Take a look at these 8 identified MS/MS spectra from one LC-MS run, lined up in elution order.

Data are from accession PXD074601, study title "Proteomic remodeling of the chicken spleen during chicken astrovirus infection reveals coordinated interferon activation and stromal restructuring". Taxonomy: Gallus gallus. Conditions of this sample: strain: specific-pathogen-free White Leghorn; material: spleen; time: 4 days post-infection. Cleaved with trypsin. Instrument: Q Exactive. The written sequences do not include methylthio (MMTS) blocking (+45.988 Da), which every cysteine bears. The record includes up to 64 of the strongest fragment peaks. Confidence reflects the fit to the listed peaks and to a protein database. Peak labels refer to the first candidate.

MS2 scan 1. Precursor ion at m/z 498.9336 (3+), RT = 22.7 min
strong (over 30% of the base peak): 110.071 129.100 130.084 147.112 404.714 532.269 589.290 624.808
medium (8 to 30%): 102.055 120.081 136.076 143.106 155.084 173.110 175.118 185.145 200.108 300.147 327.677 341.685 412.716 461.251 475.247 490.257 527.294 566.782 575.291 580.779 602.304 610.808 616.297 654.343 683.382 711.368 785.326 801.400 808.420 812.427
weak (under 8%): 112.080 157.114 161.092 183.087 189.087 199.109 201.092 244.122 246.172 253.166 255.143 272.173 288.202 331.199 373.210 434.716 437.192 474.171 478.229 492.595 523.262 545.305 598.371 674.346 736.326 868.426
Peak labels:
m/z 102.055: imm. E
m/z 110.071: imm. H
m/z 130.084: y1-NH3
m/z 147.112: y1
m/z 253.166: b2-NH3
m/z 255.143: b5-H2O^2
m/z 341.685: y6^2
m/z 434.716: y8^2
m/z 437.192: int(HNNA)
m/z 475.247: b9^2
m/z 492.595: p-H2O^3
m/z 523.262: b10-H2O^2
m/z 527.294: b5
m/z 532.269: b10^2
m/z 545.305: y5
m/z 580.779: b11-NH3^2
m/z 589.290: b11^2
m/z 616.297: b12-NH3^2
m/z 624.808: b12^2
m/z 674.346: b13^2
m/z 683.382: b7
m/z 812.427: b8
m/z 868.426: y8
Candidate sequences:
1. LRAEGVGEHNNAVK at M+1, probability 0.99
PTMs: none

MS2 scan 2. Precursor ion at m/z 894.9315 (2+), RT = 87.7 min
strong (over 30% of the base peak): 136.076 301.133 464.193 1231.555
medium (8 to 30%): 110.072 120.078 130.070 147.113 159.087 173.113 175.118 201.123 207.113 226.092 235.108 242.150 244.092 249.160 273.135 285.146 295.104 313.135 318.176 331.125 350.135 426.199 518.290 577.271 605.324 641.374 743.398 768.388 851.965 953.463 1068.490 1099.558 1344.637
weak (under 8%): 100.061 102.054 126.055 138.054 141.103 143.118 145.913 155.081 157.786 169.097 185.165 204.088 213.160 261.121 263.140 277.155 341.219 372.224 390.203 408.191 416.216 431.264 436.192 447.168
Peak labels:
m/z 102.054: a1
m/z 136.076: imm. Y
m/z 147.113: y1
m/z 244.092: b2
m/z 318.176: y3
m/z 331.125: b3
m/z 426.199: b4-H2O
m/z 431.264: y4
m/z 518.290: y5
m/z 605.324: y6
m/z 768.388: y7
m/z 953.463: y9
m/z 1068.490: y10
m/z 1231.555: y11
m/z 1344.637: y12
Candidate sequences:
1. ENSLLYDNAYSSIGNK at M+1, probability 0.99
PTMs: none

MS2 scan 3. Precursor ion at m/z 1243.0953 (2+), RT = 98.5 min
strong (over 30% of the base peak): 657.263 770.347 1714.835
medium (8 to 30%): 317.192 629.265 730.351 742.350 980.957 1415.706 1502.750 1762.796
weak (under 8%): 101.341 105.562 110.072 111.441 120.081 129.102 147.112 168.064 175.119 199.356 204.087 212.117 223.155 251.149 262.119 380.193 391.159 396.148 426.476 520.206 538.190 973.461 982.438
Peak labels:
m/z 110.072: imm. H
m/z 120.081: imm. F
m/z 175.119: y1
m/z 223.155: int(HI-CO)
m/z 251.149: int(HI)
m/z 262.119: b2
m/z 317.192: y3
m/z 380.193: int(EHI)
m/z 391.159: b3
m/z 396.148: int(EEH)
m/z 520.206: b4
m/z 629.265: a5
m/z 657.263: b5
m/z 730.351: y7
m/z 742.350: a6
m/z 770.347: b6
m/z 973.461: y10
m/z 982.438: b8
m/z 1415.706: y14
m/z 1502.750: y15
m/z 1714.835: y17
Candidate sequences:
1. FNEEHIPDSPFVVTAAPNSDAAR at M+1, probability 0.99
PTMs: none; Organism: Gallus gallus

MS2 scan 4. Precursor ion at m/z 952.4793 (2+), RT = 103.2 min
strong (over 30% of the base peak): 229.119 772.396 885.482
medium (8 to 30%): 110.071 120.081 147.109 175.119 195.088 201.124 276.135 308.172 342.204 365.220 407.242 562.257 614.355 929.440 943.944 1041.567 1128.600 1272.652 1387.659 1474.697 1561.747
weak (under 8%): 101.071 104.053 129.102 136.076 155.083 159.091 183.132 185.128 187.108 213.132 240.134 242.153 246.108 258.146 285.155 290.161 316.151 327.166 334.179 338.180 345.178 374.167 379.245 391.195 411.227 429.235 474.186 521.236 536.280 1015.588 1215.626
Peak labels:
m/z 175.119: y1
m/z 201.124: a2
m/z 229.119: b2
m/z 285.155: int(IGN)
m/z 342.204: b3
m/z 374.167: y3-NH3
m/z 391.195: y3
m/z 411.227: b4-H2O
m/z 429.235: b4
m/z 562.257: y5
m/z 772.396: y7
m/z 885.482: y8
m/z 1041.567: y10
m/z 1128.600: y11
m/z 1215.626: y12
m/z 1272.652: y13
m/z 1474.697: y15
m/z 1561.747: y16
Candidate sequences:
1. DLISSDGSSGVLPIGNSER at M+1, probability 0.99
PTMs: none

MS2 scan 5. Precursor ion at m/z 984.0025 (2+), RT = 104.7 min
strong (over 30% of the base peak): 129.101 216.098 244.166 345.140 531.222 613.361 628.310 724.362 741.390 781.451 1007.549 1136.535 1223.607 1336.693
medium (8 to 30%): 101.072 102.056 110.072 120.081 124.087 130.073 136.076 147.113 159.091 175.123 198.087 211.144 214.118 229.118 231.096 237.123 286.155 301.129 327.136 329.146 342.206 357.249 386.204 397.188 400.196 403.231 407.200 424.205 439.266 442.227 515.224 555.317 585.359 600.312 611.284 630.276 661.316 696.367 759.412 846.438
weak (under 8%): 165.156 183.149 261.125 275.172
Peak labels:
m/z 101.072: imm. Q
m/z 102.056: imm. E
m/z 129.101: y1-H2O
m/z 147.113: y1
m/z 159.091: imm. W
m/z 183.149: int(PL-CO)
m/z 198.087: b2-H2O
m/z 211.144: int(PL)
m/z 216.098: b2
m/z 231.096: int(TE)
m/z 275.172: y2
m/z 286.155: int(WV)
m/z 327.136: b3-H2O
m/z 345.140: b3
m/z 386.204: y3-NH3
m/z 403.231: y3
m/z 531.222: b4
m/z 613.361: y5
m/z 781.451: y7
m/z 1007.549: y9
m/z 1223.607: y11
m/z 1336.693: y12
Candidate sequences:
1. NTEWVLSEPEPAPLQQK at M+1, probability 0.99
PTMs: none; Organism: Gallus gallus

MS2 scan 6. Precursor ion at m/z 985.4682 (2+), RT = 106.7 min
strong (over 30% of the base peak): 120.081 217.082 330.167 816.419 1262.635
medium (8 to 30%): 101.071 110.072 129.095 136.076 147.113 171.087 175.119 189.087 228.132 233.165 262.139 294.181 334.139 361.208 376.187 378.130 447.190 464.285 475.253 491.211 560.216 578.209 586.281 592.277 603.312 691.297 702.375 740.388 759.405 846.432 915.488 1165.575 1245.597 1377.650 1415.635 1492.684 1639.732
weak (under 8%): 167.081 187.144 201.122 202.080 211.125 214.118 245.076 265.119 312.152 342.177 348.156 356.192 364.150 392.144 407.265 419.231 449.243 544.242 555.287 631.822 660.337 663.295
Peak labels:
m/z 101.071: imm. Q
m/z 120.081: imm. F
m/z 136.076: imm. Y
m/z 147.113: y1
m/z 189.087: a2
m/z 214.118: int(VN)
m/z 217.082: b2
m/z 228.132: int(VQ)
m/z 262.139: y2
m/z 312.152: b3-H2O
m/z 330.167: b3
m/z 342.177: int(NVQ)
m/z 348.156: int(PSY)
m/z 361.208: y3
m/z 376.187: int(DLF)
m/z 378.130: int(FDD)
m/z 449.243: y8-H2O^2
m/z 475.253: y4
m/z 491.211: int(DLFD)
m/z 586.281: y5-NH3
m/z 603.312: y5
m/z 631.822: y11^2
m/z 660.337: int(PSYVNV)
m/z 702.375: y6
m/z 816.419: y7
m/z 915.488: y8
m/z 1165.575: y10
m/z 1245.597: y11-NH3
m/z 1262.635: y11
m/z 1377.650: y12
m/z 1492.684: y13
m/z 1639.732: y14
Candidate sequences:
1. TDLFDDPSYVNVQNVDK at M+1, probability 0.99
PTMs: none; Organism: Gallus gallus

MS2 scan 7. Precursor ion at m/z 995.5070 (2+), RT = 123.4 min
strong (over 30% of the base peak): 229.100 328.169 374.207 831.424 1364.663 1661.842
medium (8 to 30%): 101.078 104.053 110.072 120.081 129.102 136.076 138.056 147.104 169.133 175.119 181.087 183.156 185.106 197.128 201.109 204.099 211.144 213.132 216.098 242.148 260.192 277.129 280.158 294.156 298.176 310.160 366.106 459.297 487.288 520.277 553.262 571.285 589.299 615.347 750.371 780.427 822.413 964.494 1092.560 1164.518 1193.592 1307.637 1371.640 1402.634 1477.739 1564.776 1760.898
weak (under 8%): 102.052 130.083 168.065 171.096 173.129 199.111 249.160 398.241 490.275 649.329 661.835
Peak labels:
m/z 104.053: imm. M
m/z 129.102: y1-H2O
m/z 169.133: int(PV-CO)
m/z 197.128: int(PV)
m/z 201.109: a2
m/z 216.098: int(NT)
m/z 229.100: b2
m/z 260.192: y2
m/z 298.176: int(PSL)
m/z 310.160: b3-H2O
m/z 328.169: b3
m/z 520.277: y4
m/z 649.329: y5
m/z 750.371: y6
m/z 822.413: y15-H2O^2
m/z 831.424: y15^2
m/z 964.494: y8
m/z 1092.560: y9
m/z 1193.592: y10
m/z 1307.637: y11
m/z 1364.663: y12
m/z 1477.739: y13
m/z 1564.776: y14
m/z 1661.842: y15
m/z 1760.898: y16
Candidate sequences:
1. MPVPSLGNTQTLTEMELK at M+1, probability 0.99
PTMs: none

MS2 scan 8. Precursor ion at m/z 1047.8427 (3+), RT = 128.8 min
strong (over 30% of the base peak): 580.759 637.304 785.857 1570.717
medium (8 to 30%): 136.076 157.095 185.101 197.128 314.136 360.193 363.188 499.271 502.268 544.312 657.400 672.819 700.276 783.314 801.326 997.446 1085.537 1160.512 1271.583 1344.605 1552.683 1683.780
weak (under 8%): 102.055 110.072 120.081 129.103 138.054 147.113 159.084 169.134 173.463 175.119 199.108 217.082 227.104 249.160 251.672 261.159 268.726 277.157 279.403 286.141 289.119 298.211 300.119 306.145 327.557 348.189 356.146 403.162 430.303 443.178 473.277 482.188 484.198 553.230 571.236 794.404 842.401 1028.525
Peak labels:
m/z 102.055: imm. E
m/z 110.072: imm. H
m/z 120.081: imm. F
m/z 129.103: y1-H2O
m/z 136.076: imm. Y
m/z 147.113: y1
m/z 157.095: a2
m/z 169.134: int(PV-CO)
m/z 197.128: int(PV)
m/z 199.108: int(TP)
m/z 217.082: int(SE)
m/z 227.104: int(PE)
m/z 249.160: int(YL-CO)
m/z 277.157: int(YL)
m/z 286.141: a3
m/z 298.211: int(LAL)
m/z 300.119: int(PSD)
m/z 314.136: b3
m/z 348.189: int(YLA)
m/z 356.146: int(PEE)
m/z 360.193: y6-H2O^2
m/z 363.188: y3
m/z 443.178: b4
m/z 473.277: int(PVYL)
m/z 482.188: b5-H2O
m/z 544.312: int(PVYLA)
m/z 553.230: b6-H2O
m/z 571.236: b6
m/z 657.400: int(PVYLAL)
m/z 700.276: b7
m/z 783.314: b8-H2O
m/z 785.857: y15^2
m/z 794.404: y7
m/z 801.326: b8
m/z 842.401: y16^2
m/z 997.446: b10
m/z 1028.525: y9
m/z 1085.537: y10
m/z 1160.512: b11
m/z 1271.583: y12
m/z 1552.683: y15-H2O
m/z 1570.717: y15
m/z 1683.780: y16
Candidate sequences:
1. SPEEGAETPVYLALLPSDADGPHGQFVSEK at M+1, probability 0.98
PTMs: none